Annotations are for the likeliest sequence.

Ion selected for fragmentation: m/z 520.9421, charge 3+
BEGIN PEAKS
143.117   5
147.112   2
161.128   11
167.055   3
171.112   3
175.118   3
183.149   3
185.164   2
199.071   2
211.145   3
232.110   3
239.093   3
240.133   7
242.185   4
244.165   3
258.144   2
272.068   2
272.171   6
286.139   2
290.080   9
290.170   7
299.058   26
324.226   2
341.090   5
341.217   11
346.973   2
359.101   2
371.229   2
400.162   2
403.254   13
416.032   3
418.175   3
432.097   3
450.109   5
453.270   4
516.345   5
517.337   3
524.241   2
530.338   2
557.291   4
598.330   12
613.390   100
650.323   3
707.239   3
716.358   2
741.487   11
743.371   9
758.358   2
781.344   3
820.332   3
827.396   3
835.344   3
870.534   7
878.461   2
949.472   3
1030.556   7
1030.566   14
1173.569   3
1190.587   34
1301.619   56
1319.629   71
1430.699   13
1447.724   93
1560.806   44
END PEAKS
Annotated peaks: none
Candidate sequences: not identified
Precursor neutral mass: 1559.804 Da

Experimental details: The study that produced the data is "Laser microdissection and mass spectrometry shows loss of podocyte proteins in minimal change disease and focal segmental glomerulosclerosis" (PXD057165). Species sampled: Homo sapiens. FFPE kidney sections on PEN slides, deparaffinized; glomeruli laser-microdissected; proteins extracted by heating at 98°C in Tris/zwittergent, reduced with TCEP, alkylated with iodoacetamide, digested with trypsin/LysC; label-free LC-MS/MS on Q Exactive. Proteolysis was carried out with trypsin. For these measurements the instrument was Q Exactive.